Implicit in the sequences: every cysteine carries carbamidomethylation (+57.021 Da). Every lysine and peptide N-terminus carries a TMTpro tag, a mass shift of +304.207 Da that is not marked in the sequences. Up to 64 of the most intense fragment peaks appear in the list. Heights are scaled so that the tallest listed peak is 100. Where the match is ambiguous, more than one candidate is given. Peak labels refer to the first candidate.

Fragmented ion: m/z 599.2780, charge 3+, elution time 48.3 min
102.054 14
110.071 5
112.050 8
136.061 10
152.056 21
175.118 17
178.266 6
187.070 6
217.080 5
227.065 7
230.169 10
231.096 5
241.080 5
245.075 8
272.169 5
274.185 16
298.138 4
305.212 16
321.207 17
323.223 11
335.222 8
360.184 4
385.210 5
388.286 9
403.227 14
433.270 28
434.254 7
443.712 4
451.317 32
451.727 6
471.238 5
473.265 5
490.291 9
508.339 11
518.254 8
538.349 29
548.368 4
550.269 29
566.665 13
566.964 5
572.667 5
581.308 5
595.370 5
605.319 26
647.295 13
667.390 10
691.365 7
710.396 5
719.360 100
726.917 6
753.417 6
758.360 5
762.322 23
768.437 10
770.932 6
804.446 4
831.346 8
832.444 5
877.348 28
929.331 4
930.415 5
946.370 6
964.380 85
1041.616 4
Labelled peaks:
102.054  E immonium
175.118  y1
217.080  internal-DE-CO
227.065  internal-DE-H2O
245.075  internal-DE
274.185  y2
305.212  cleaved tag
403.227  y3
433.270  b1
473.265  b2-NH3
490.291  b2
518.254  y4
605.319  b3
647.295  y5
691.365  a4
719.360  b4
762.322  y6
804.446  a5
832.444  b5
877.348  y7
946.370  y8-H2O
964.380  y8
Assignment: QGDNISDDEDEVR, 0.99
Error: -3.9 ppm
Intensity explained: 55%
Bond coverage: 12 of 12
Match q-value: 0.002
Residues whose order the peaks leave open: none

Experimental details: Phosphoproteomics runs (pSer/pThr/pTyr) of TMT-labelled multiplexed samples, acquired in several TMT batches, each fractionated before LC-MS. Sample details: fraction: 1. The sample was digested using trypsin. Fragmentation technique: HCD.